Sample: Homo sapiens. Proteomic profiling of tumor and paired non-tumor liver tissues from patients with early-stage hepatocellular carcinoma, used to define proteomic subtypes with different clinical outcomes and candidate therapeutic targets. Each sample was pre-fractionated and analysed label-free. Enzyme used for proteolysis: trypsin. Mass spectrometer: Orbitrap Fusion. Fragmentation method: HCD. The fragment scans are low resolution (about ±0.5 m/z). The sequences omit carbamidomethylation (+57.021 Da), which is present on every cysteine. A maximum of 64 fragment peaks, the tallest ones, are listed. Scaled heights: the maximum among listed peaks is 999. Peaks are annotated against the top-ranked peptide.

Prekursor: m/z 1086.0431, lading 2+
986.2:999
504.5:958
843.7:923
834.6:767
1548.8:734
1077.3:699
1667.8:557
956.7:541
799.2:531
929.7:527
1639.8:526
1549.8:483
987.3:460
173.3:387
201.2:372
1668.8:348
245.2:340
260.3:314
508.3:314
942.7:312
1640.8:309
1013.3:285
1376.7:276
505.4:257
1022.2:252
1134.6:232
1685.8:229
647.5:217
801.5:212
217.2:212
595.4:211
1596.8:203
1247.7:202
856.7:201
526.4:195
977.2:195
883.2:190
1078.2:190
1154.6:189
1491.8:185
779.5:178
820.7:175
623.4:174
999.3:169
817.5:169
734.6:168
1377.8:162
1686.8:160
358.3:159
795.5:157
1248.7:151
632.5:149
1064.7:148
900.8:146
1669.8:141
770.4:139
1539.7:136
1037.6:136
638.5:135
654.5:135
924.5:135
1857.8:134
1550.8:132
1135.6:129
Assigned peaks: no ion series assigned
Sequence: unassigned